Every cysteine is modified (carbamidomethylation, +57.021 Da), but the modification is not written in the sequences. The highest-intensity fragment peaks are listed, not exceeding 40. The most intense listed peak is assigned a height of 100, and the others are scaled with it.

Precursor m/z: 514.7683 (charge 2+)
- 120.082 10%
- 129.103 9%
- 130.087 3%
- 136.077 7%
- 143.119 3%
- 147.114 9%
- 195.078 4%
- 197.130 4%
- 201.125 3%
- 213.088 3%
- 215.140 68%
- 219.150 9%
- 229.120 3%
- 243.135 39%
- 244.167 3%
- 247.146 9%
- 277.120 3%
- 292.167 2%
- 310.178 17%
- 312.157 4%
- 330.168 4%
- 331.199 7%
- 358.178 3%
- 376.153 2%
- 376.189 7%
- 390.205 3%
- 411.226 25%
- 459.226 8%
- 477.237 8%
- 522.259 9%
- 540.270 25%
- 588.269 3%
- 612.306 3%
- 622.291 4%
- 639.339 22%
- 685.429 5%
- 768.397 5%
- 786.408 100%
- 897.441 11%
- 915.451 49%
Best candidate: IEFVETYK
How sure: 99%
Chemical formula: C49H73N9O15; Precursor mass error: -0.5 ppm; Explained intensity: 91%; Bonds covered: 7 of 7; Neutral mass: 1027.522 Da
Assignments: 147.114 (y1), 310.178 (y2), 411.226 (y3), 540.270 (y4), 639.339 (y5), 786.408 (y6), 915.451 (y7), 243.135 (b2), 390.205 (b3), 129.103 (y1-H2O), 130.087 (y1-NH3), 292.167 (y2-H2O), 522.259 (y4-H2O), 768.397 (y6-H2O), 897.441 (y7-H2O), 215.140 (a2), 201.125 (internal VE-CO), 219.150 (internal FV-CO), 229.120 (internal VE), 247.146 (internal FV), 277.120 (internal EF), 312.157 (internal VET-H2O), 330.168 (internal VET), 358.178 (internal EFV-H2O), 376.189 (internal EFV), 477.237 (internal FVET), 120.082 (immonium F), 136.077 (immonium Y)

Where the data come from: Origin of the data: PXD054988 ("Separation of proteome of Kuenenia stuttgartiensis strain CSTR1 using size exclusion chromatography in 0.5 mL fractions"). The analysed material came from Candidatus Kuenenia stuttgartensis. Experimental condition: run type: fraction series; strain: CSTR1; material: cell extract; extract: size exclusion fraction F3 (0.5 mL); fraction: F3. The sample was digested using trypsin. Fragmentation was carried out by HCD, with Orbitrap Fusion as the instrument.